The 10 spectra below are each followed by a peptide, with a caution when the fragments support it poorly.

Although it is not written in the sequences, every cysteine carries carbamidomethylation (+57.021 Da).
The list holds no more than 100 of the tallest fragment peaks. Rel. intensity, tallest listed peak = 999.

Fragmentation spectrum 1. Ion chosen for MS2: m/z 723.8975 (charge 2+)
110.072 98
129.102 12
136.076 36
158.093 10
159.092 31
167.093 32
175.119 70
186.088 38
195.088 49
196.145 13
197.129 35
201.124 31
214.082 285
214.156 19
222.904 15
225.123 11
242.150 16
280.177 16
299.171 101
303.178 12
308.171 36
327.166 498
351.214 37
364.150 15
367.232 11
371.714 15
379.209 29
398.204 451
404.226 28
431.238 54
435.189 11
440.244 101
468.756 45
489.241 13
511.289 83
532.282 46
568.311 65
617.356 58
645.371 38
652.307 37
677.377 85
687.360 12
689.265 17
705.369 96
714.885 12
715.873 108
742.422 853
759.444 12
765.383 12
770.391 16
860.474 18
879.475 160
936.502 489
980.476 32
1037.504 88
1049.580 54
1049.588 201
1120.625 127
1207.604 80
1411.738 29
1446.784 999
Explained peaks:
  110.072 immonium H
  158.093 y(1)-NH3
  167.093 internal GH-CO
  175.119 y(1)
  186.088 a(3)
  195.088 internal GH
  214.082 b(3)
  242.150 internal GAI
  299.171 a(4)
  303.178 y(3)
  308.171 internal LGH
  327.166 b(4)
  371.714 y(8)(2+)
  379.209 internal ALGH
  398.204 b(5)
  404.226 y(4)
  431.238 y(9)-H2O(2+)
  440.244 y(9)(2+)
  468.756 y(10)(2+)
  511.289 b(6)
  532.282 y(6)
  568.311 b(7)
  617.356 y(13)(2+)
  645.371 y(7)
  677.377 a(8)
  687.360 b(8)-H2O
  705.369 b(8)
  714.885 parent-H2O(2+)
  742.422 y(8)
  879.475 y(9)
  936.502 y(10)
  1049.588 y(11)
  1120.625 y(12)
  1446.784 parent
First choice: [+27.9949]-GGAIALGHPLGATGAR [90%]
Calculated monoisotopic mass: 1445.7739 Da | Residues the ladder does not order: G1-A3, G11-A12, G14-A15

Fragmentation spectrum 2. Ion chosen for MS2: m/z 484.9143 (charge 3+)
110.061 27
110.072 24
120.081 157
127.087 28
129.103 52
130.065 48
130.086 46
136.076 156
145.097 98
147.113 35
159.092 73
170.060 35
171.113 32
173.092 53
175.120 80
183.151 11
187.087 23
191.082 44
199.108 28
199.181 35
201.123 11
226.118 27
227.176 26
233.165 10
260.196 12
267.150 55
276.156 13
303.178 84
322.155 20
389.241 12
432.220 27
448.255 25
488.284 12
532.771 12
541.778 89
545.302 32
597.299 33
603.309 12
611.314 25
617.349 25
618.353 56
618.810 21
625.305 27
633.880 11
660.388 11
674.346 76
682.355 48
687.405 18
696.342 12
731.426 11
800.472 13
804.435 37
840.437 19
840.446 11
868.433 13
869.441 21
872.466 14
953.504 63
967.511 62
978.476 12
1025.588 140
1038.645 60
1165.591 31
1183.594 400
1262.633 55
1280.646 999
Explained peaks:
  145.097 a(2)
  171.113 internal TP-CO
  173.092 b(2)
  175.120 y(1)
  199.108 internal TP
  199.181 internal IL-CO
  201.123 internal SI
  227.176 internal IL
  303.178 y(2)
  432.220 y(3)
  532.771 y(9)-H2O(2+)
  541.778 y(9)(2+)
  545.302 y(4)
  1165.591 y(10)-H2O
  1183.594 y(10)
  1262.633 y(11)-H2O
  1280.646 y(11)
First choice: ATPTEVSSILEQR and a sodium ion in place of a proton (+21.982 Da), position not fixed by the fragments [90%]
Protein: ATP synthase subunit alpha (SMACR_05959, A0A8S8ZW40) | Protein positions: 44-56

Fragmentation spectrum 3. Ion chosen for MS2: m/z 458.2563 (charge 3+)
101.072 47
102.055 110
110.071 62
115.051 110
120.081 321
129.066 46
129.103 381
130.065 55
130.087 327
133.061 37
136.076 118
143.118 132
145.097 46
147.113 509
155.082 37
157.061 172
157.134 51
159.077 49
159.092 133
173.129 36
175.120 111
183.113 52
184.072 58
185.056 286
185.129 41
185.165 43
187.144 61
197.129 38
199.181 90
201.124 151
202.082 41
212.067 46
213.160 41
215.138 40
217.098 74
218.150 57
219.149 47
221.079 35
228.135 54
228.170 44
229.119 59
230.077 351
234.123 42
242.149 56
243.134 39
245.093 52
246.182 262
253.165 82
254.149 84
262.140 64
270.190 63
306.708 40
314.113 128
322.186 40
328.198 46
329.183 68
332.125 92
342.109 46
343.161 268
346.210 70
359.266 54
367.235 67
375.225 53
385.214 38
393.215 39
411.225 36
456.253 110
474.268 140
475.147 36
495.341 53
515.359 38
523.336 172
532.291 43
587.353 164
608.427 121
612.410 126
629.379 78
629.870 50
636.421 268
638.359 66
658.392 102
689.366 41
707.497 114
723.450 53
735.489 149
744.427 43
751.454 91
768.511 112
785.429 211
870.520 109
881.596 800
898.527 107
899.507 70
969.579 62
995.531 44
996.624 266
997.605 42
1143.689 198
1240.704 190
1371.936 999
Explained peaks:
  120.081 immonium F
  129.103 y(1)-H2O
  130.087 y(1)-NH3
  147.113 y(1)
  202.082 a(2)
  212.067 b(2)-H2O
  228.170 y(2)-H2O
  230.077 b(2)
  246.182 y(2)
  254.149 internal PGV
  306.708 y(6)(2+)
  359.266 y(3)
  367.235 internal PGVI
  475.147 b(4)-NH3
  515.359 y(5)
  532.291 internal FDLR
  612.410 y(6)
  629.870 y(11)(2+)
  768.511 y(7)
  881.596 y(8)
  996.624 y(9)
  1143.689 y(10)
  1240.704 y(11)-H2O
First choice: NN[+0.9840]FDLRPGVIVK [85%]; or N[+0.9840]NFDLRPGVIVK [10%]
The fragments leave the site open.
Calculated monoisotopic mass: 1371.7510 Da | Protein: S-adenosylmethionine synthase (SMACR_04316, A0A8S8ZY57) | Protein positions: 350-361 | Residues the ladder does not order: G8-V9

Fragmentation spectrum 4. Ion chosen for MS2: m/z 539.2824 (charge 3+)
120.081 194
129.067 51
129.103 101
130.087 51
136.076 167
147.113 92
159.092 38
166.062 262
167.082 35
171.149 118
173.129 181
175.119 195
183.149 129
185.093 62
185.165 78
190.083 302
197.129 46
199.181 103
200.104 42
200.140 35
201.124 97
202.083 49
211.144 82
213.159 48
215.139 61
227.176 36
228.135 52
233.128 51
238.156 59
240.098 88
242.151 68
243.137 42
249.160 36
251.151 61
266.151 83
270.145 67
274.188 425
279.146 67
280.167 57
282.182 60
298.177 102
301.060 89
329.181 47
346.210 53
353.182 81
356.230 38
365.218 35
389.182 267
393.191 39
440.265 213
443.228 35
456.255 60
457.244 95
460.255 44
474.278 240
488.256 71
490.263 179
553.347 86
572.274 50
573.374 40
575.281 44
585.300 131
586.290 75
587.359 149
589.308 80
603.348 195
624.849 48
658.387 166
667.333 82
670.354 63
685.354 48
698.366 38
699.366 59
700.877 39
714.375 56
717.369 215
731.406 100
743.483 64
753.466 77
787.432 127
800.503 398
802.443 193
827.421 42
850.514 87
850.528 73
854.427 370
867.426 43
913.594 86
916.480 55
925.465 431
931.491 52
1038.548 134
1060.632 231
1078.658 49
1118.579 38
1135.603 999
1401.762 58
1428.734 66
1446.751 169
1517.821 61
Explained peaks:
  175.119 y(1)
  240.098 b(2)-H2O
  274.188 y(2)
  353.182 b(3)-H2O
  457.244 y(8)-H2O(2+)
  490.263 y(4)
  572.274 b(5)
  603.348 y(5)
  685.354 b(6)
  714.375 y(6)-NH3
  731.406 y(6)
  802.443 y(7)
  867.426 b(8)-H2O
  931.491 y(8)
First choice: EQISNLEAQITDVR [99%]
Calculated monoisotopic mass: 1614.8213 Da | Protein: Keratin, type I cytoskeletal 9 (KRT9, P35527) | Protein positions: 414-427 | Termini: one end was not made by the enzyme | Residues the ladder does not order: E1-N5, T11-D12

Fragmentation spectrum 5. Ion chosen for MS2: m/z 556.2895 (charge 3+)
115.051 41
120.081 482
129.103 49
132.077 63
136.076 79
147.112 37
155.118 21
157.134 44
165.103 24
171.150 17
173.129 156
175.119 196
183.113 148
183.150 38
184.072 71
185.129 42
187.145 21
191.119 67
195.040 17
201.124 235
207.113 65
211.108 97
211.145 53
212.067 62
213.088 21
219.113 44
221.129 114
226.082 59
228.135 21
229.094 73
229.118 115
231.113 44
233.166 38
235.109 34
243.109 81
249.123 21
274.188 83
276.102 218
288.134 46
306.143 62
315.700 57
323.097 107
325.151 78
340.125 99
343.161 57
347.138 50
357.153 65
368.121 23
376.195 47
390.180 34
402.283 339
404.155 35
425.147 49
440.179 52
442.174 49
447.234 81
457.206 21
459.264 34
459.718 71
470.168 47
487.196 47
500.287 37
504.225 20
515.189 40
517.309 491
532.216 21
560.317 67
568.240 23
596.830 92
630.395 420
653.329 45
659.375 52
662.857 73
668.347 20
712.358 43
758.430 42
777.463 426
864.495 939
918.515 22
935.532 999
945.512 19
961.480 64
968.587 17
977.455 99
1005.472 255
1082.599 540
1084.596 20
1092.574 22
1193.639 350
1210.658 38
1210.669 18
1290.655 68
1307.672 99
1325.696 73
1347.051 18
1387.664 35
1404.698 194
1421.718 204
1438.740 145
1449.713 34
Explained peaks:
  120.081 immonium F
  175.119 y(1)
  191.119 internal FA-CO
  201.124 a(2)
  207.113 internal SF-CO
  211.108 b(2)-H2O
  219.113 internal FA
  228.135 internal LN
  229.094 internal NN
  229.118 b(2)
  235.109 internal SF
  243.109 internal NQ
  274.188 y(2)
  288.134 internal FAS-H2O
  306.143 internal FAS
  315.700 y(5)(2+)
  325.151 b(3)-H2O
  343.161 b(3)
  357.153 internal NNQ
  390.180 internal NQF
  402.283 y(3)
  440.179 b(4)-NH3
  457.206 b(4)
  459.264 y(8)-H2O(2+)
  500.287 y(4)-NH3
  517.309 y(4)
  568.240 b(5)-NH3
  596.830 y(10)-H2O(2+)
  630.395 y(5)
  662.857 y(11)(2+)
  777.463 y(6)
  864.495 y(7)
  935.532 y(8)
  1082.599 y(9)
  1193.639 y(10)-NH3
  1210.658 y(10)
  1307.672 y(11)-NH3
  1421.718 y(12)-NH3
  1438.740 y(12)
First choice: S[+27.9949]LNNQFASFIDKVR [50%]; or [+27.9949]-SLNNQFASFIDKVR [30%]
The fragments leave the site open.

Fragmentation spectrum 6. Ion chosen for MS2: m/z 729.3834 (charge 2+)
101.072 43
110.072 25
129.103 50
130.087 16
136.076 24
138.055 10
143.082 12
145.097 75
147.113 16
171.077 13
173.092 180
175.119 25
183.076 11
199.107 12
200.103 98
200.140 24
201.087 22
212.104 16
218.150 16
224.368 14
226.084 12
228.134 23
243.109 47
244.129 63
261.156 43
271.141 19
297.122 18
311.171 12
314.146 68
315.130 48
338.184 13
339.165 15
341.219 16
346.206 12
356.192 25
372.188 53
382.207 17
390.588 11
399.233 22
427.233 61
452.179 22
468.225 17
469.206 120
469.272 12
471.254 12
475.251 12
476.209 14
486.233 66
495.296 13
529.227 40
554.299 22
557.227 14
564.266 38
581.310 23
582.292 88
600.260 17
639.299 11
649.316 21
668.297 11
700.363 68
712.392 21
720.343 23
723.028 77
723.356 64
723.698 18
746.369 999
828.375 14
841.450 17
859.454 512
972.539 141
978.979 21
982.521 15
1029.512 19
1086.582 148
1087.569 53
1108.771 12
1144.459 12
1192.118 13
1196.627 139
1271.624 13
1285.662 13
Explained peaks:
  101.072 immonium Q
  129.103 y(1)-H2O
  130.087 y(1)-NH3
  143.082 internal AA
  145.097 a(2)
  147.113 y(1)
  173.092 b(2)
  200.103 internal AQ
  200.140 y(2)-H2O
  218.150 y(2)
  228.134 internal NI
  243.109 internal QN
  244.129 b(3)
  271.141 internal AAQ
  314.146 internal AQN
  341.219 internal NII
  346.206 y(4)
  356.192 internal QNI
  372.188 b(4)
  427.233 internal AQNI
  468.225 b(5)-H2O
  469.206 b(5)-NH3
  475.251 y(5)
  486.233 b(5)
  529.227 internal PSST[+27.9949]GA
  581.310 b(6)-H2O
  582.292 b(6)-NH3
  649.316 y(7)
  712.392 b(7)
  746.369 y(8)
  841.450 y(9)-H2O
  859.454 y(9)
  972.539 y(10)
  1086.582 y(11)
  1196.627 y(12)-H2O
  1285.662 y(13)
First choice: TAAQNIIPSST[+27.9949]GAAK [75%]; or TAAQNIIPSS[+27.9949]TGAAK [5%]; or TAAQNIIPS[+27.9949]STGAAK [5%]
The fragments leave the site open.
Protein: Glyceraldehyde-3-phosphate dehydrogenase (GPD, Q8WZN0) | Protein positions: 200-214

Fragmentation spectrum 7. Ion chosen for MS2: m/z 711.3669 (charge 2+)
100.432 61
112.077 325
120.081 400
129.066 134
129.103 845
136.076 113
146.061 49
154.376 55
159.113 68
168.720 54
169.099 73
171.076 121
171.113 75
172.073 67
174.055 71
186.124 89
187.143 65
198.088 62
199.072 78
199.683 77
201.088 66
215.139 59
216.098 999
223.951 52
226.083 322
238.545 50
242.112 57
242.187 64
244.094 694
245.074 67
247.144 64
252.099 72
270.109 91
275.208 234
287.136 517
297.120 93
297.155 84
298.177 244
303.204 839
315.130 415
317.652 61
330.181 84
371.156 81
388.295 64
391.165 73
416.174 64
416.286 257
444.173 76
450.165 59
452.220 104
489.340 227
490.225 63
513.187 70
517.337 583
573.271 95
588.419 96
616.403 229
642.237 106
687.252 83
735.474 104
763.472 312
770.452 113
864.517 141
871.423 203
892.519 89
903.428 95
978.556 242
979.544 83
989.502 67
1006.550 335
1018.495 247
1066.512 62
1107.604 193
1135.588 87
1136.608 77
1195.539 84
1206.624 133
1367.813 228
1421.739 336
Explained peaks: none
First choice: no reliable match

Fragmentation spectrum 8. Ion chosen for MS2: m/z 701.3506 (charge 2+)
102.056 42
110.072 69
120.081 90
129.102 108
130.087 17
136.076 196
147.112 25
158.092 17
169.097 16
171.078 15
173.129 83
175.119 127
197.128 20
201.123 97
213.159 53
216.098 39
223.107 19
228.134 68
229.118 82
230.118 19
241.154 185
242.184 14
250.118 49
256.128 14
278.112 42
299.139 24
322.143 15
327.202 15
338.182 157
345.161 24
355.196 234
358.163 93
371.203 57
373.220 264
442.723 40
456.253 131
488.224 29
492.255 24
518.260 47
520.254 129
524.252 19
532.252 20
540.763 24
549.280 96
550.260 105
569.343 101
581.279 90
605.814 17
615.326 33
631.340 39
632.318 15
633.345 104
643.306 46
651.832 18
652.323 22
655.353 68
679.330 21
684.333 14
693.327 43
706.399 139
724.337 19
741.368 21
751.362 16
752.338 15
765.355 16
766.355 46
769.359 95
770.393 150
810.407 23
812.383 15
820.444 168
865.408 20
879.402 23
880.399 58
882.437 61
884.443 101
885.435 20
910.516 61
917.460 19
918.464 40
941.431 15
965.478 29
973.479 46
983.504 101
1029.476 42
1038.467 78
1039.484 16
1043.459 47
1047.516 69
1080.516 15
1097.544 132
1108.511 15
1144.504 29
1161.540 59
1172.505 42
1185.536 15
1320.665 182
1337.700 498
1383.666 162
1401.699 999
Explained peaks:
  110.072 immonium H
  136.076 immonium Y
  158.092 y(1)-NH3
  175.119 y(1)
  213.159 a(2)
  241.154 b(2)
  327.202 a(3)
  355.196 b(3)
  373.220 y(3)
  442.723 y(7)(2+)
  456.253 y(4)-CH4SO
  492.255 y(8)-CH4SO(2+)
  518.260 b(4)
  520.254 y(4)
  524.252 y(8)(2+)
  549.280 y(9)-CH4SO(2+)
  569.343 y(5)-CH4SO
  581.279 y(9)(2+)
  615.326 y(5)-H2O
  633.345 y(5)
  706.399 y(6)-CH4SO
  741.368 a(6)
  751.362 b(6)-H2O
  752.338 b(6)-NH3
  769.359 b(6)
  770.393 y(6)
  820.444 y(7)-CH4SO
  865.408 b(7)-NH3
  882.437 b(7)
  884.443 y(7)
  965.478 b(8)-CH4SO
  983.504 y(8)-CH4SO
  1029.476 b(8)
  1047.516 y(8)
  1097.544 y(9)-CH4SO
  1108.511 b(9)-H2O
  1144.504 y(9)-NH3
  1161.540 y(9)
  1401.699 parent
First choice: [+27.9949]-VINYNHLM[+15.9949]PTR [85%]
Calculated monoisotopic mass: 1400.6871 Da | Protein: 60S ribosomal protein L27 (SMACR_02509, A0A8S8ZN93) | Protein positions: 73-83 | Residues the ladder does not order: V1-I2, P9-T10

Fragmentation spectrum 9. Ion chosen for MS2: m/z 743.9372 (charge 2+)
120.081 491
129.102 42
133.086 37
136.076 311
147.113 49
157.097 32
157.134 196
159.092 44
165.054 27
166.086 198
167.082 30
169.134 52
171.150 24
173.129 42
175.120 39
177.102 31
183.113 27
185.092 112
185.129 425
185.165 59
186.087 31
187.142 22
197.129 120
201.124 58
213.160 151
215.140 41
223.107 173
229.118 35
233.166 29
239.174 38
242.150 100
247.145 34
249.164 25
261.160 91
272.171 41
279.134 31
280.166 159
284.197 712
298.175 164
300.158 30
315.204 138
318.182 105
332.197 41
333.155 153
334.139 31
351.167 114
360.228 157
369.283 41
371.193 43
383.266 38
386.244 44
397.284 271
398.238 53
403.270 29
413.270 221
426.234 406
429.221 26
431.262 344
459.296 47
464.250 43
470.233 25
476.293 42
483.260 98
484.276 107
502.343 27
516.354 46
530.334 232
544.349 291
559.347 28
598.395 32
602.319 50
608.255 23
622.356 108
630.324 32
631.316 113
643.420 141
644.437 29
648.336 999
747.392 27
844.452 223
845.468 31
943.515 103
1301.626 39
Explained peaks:
  120.081 immonium F
  157.097 internal PS-CO
  157.134 a(2)
  166.086 y(1)
  167.082 internal PS-H2O
  169.134 internal VP-CO
  173.129 internal SL-CO
  183.113 internal SL-H2O
  185.092 internal PS
  185.129 b(2)
  185.165 internal IV-CO
  186.087 internal QG
  197.129 internal VP
  201.124 internal SL
  213.160 internal IV
  223.107 y(2)
  233.166 internal IF-CO
  242.150 internal LQ
  247.145 internal FV
  261.160 internal IF
  280.166 internal PSL-H2O
  284.197 b(3)
  298.175 internal PSL
  333.155 y(3)-H2O
  334.139 y(3)-NH3
  351.167 y(3)
  360.228 internal VIF
  369.283 a(4)
  397.284 b(4)
  426.234 internal PSLQ
  459.296 internal VIFV
  464.250 y(4)
  516.354 a(5)
  544.349 b(5)
  622.356 internal PVPSLQ
  630.324 y(6)-H2O
  631.316 y(6)-NH3
  643.420 b(6)
  648.336 y(6)
  747.392 y(7)
  844.452 y(8)
  943.515 y(9)
First choice: AIVIFVPVPSLQGF [99%]
Calculated monoisotopic mass: 1485.8595 Da | Protein: 40S ribosomal protein S7 (SMACR_06672, A0A8S8ZP33) | Protein positions: 63-76 | Termini: one end was not made by the enzyme | Residues the ladder does not order: A1-I2, P9-S10

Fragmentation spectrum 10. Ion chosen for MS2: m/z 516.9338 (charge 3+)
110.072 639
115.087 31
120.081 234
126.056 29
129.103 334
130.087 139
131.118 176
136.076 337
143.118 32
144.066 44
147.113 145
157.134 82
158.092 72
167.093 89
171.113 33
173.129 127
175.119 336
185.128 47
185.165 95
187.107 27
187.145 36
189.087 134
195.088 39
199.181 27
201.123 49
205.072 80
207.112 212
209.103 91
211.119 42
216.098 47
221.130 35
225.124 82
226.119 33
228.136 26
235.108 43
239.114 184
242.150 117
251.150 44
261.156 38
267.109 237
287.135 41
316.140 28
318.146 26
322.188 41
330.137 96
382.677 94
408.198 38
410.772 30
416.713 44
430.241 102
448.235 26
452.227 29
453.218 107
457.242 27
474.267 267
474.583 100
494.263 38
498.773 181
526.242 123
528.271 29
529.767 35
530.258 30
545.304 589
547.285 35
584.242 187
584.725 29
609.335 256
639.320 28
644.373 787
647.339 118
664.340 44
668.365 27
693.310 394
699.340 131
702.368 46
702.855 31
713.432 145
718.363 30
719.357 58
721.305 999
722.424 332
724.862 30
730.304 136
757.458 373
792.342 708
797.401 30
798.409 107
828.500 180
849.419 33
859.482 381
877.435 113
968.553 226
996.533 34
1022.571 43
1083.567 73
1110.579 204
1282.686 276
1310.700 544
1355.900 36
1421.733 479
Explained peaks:
  110.072 immonium H
  136.076 immonium Y
  143.118 internal VA-CO
  157.134 internal AI-CO
  158.092 y(1)-NH3
  167.093 internal GH-CO
  171.113 internal VA
  175.119 y(1)
  185.128 internal AI
  195.088 internal GH
  209.103 internal HA
  228.136 internal VAG
  239.114 a(2)
  242.150 internal AGI
  267.109 b(2)
  287.135 y(2)-NH3
  318.146 internal PYG
  322.188 internal HAI
  453.218 b(8)(2+)
  457.242 y(4)-NH3
  474.267 y(4)
  526.242 internal PYGHA
  528.271 y(5)-NH3
  545.304 y(5)
  584.242 b(5)
  639.320 internal PYGHAI
  644.373 y(6)
  693.310 a(6)
  721.305 b(6)
  757.458 y(7)
  792.342 b(7)
  828.500 y(8)
  1022.571 y(10)
  1282.686 y(12)
First choice: [+27.9949]-THPYGHAIVAGIER [85%]
Calculated monoisotopic mass: 1547.7845 Da | Protein: 60S ribosomal protein L27 (SMACR_02509, A0A8S8ZN93) | Protein positions: 34-47 | Residues the ladder does not order: T1-H2, P3-Y4, G11-E13

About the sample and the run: The biological material was derived from Sordaria macrospora. Proteolysis: trypsin. Instrument of acquisition: Q Exactive HF. Fragment m/z values are singly charged equivalents where a charge could be assigned, and as recorded otherwise.